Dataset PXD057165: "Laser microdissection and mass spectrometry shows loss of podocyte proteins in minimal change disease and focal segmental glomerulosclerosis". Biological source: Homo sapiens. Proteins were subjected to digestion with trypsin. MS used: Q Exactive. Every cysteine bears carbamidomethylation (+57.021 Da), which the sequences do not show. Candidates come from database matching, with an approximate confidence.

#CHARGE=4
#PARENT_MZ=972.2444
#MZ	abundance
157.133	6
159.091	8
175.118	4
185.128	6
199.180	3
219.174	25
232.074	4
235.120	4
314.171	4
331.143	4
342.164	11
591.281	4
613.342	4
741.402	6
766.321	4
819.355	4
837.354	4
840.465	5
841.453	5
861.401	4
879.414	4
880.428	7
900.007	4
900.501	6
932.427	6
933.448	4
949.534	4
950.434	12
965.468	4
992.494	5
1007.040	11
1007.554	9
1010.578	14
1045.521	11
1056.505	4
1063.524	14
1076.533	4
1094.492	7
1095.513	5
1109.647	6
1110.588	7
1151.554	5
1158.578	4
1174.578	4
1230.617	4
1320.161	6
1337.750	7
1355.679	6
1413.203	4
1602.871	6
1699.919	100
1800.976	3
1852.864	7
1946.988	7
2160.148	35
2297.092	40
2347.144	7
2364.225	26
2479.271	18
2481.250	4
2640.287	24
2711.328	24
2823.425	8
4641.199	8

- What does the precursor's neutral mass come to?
  With 1.00728 as the proton mass, (m/z − 1.00728) × 4 = 3884.948 Da.

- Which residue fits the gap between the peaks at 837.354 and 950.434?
  The residue mass of leucine or isoleucine (L/I) is 113.084, which matches the gap of 113.080.

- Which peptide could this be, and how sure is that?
  ALTGSEDYLLLACDGFFDVVPHQEVVGLVQSHLTR (0.99)

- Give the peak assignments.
  175.118 (y1); 613.342 (y5); 741.402 (y6); 840.465 (y7); 1010.578 (y9); 1109.647 (y10); 1337.750 (y12); 1602.871 (y14); 1699.919 (y15); 900.007 (y16++); 949.534 (y17++); 1007.040 (y18++); 2160.148 (y19); 2364.225 (y21); 2479.271 (y22); 1320.161 (y23++); 880.428 (y23+++); 1355.679 (y24++); 2823.425 (y25); 185.128 (b2); 837.354 (b8); 950.434 (b9); 1063.524 (b10); 841.453 (y15-H2O++); 819.355 (b8-H2O); 932.427 (b9-H2O); 1045.521 (b10-H2O); 157.133 (a2); 232.074 (internal AC); 235.120 (internal PH); 314.171 (internal DVV); 900.501 (y16++ isotope)

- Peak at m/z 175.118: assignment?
  That's y1 at m/z 175.118, in other words the last residue (R), charge 1+.

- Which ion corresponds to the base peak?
  At m/z 1699.919 the ion is y15, which denotes the last 15 residues (PHQEVVGLVQSHLTR), charge 1+.